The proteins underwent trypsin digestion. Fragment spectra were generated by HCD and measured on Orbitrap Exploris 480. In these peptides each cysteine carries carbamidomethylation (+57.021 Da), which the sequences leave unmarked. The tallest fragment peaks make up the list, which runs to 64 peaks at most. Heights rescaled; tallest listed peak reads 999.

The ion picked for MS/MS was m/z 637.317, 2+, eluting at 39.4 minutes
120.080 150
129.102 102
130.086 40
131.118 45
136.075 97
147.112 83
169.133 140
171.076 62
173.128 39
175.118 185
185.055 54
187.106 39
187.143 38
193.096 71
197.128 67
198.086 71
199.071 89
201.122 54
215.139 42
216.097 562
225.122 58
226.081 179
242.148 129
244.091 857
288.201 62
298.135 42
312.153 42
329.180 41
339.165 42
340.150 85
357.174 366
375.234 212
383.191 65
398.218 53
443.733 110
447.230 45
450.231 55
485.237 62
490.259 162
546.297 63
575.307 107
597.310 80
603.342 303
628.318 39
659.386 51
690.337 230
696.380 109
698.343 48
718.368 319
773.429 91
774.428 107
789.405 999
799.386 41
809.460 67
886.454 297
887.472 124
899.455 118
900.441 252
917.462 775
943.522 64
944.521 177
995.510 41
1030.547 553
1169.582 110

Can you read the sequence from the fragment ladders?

The precursor has m/z 637.317 and charge 2+, which gives a neutral mass of 1272.619 Da.

Beginning at water plus a proton (19.018), read the y ions from the C-terminus:
y1 175.118: +156.100 = R
y2 288.201: +113.083 = L/I
y3 375.234: +87.033 = S
y4 490.259: +115.025 = D
y5 603.342: +113.083 = L/I
y6 718.368: +115.026 = D
y7 789.405: +71.037 = A
y8 917.462: +128.057 = Q
y9 1030.547: +113.085 = L/I
Mass difference, last y ion to MH+: 243.08 = possibly D + Q, or E + N (order not shown)

Starting from a proton (1.007), the b series reads from the N-terminus:
b2 244.091: +243.084 = possibly D + Q, or E + N, or G + W (order not shown)
b3 357.174: +113.083 = L/I
b4 485.237: +128.063 = Q

So far the sequence reads <gap 243.084>LQADLDSLR, with masses in place of the unread parts. Any L could be I.

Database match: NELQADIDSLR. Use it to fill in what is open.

243.084: NE, 243.086 by calculation
Peptide mass: 1272.631 Da (calculated).

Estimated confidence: 0.90
Peak identities:
789.405  y7+
244.091  b2+
917.462  y8+
216.097  a2+
1030.547  y9+
357.174  b3+
718.368  y6+
603.342  y5+
900.441  y8-NH3+
375.234  y3+
175.118  y1+
226.081  b2-H2O+
490.259  y4+
242.148  internal-LQ
899.455  y8-H2O+
340.150  b3-NH3+
288.201  y2+
485.237  b4+
450.231  y8-H2O++
201.122  internal-SL
339.165  b3-H2O+
329.180  a3+
173.128  internal-SL-CO
628.318  p-H2O++